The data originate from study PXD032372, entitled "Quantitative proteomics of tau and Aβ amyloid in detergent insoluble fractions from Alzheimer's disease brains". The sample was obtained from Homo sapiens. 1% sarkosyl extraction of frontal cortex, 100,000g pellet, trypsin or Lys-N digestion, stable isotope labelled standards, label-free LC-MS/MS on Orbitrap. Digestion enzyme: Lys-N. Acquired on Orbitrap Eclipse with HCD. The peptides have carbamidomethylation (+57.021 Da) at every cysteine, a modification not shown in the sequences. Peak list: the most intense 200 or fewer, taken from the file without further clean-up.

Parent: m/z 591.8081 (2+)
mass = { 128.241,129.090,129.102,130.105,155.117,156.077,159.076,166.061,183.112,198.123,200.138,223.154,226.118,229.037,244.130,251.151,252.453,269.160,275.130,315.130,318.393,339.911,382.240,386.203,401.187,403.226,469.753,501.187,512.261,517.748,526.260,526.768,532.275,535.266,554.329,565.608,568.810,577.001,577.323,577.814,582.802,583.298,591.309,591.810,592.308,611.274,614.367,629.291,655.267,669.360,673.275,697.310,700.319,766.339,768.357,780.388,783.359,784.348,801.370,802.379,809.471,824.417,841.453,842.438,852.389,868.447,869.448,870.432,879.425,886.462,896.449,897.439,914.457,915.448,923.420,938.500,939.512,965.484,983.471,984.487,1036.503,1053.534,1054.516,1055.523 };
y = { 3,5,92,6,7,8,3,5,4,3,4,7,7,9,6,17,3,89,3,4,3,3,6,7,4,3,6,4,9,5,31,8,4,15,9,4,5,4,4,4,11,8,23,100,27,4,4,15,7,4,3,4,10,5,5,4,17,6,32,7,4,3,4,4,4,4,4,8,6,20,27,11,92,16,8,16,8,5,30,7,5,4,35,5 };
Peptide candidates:
- KAGEQDATIHL, 99%
PTMs: none | Chemical formula: C50H83N15O18 | Calculated monoisotopic mass: 1181.6041 Da | Precursor mass error: -2.0 ppm | Matched intensity: 61% | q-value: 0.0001 | Source protein: Neural cell adhesion molecule 1 (NCAM1, P13591) | Protein positions: 292-302 | Organism: Homo sapiens | Neutral mass: 1181.602 Da | Stretches of unproven order: G3-E4
Fragment assignments:
* 591.81 = p++
* 914.46 = b(9)
* 269.16 = y(2)
* 1054.52 = y(10)
* 801.37 = b(8)
* 526.26 = b(10)++
* 983.47 = y(9)
* 896.45 = b(9)-H2O
* 592.31 = p++ 13C
* 886.46 = a(9)
* 783.36 = b(8)-H2O
* 251.15 = y(2)-H2O
* 629.29 = b(6)
* 582.80 = p-H2O++
* 897.44 = b(9)-NH3
* 700.32 = b(7)
* 554.33 = y(5)
* 802.38 = b(8) 13C
* 386.20 = b(4)
* 784.35 = b(8)-NH3
* 382.24 = y(3)
* 1055.52 = y(10) 13C
* 1036.50 = y(10)-H2O
* 965.48 = y(9)-H2O
* 517.75 = b(10)-NH3++
* 669.36 = y(6)
* 780.39 = y(7)-NH3
* 611.27 = b(6)-H2O
* 183.11 = b(2)-NH3
* 200.14 = b(2)
* 401.19 = b(8)++
* 315.13 = GEQ internal